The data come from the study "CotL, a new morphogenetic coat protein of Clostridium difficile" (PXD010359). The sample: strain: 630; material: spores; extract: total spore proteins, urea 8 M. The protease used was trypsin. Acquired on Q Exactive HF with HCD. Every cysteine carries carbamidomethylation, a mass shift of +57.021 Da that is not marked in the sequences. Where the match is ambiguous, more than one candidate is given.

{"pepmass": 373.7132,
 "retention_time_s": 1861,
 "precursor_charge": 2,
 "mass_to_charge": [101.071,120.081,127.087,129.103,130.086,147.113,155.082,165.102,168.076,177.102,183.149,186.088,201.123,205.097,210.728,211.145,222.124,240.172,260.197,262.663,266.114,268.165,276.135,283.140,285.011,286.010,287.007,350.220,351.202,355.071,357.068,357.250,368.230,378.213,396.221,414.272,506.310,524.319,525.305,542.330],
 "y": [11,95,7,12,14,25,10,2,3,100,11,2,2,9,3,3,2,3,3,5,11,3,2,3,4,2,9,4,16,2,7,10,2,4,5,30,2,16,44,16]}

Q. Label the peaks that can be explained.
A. {"y1 +K": 147.11, "y2 +I": 260.20, "y3 +P": 357.25, "y4 +G": 414.27, "y5 +Q": 542.33, "b2 +GF": 205.10, "y1-H2O": 129.10, "y1-NH3": 130.09, "y5-NH3": 525.31, "a2": 177.10, "int. GP-CO": 127.09, "int. GP": 155.08, "int. PI-CO": 183.15, "int. QG": 186.09, "int. PI": 211.15, "int. GPI": 268.17, "int. FQ": 276.14, "int. QGP": 283.14, "immonium Q": 101.07, "immonium F": 120.08}

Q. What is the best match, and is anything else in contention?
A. GFQGPIK (99%)

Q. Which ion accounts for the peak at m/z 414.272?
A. The ion y4 gives the peak at m/z 414.272; it corresponds to the last 4 residues (GPIK), charge 1+.

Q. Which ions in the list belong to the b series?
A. b2.

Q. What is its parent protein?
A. Large ribosomal subunit protein uL3 (rplC, Q18CG0), residues 116 to 122.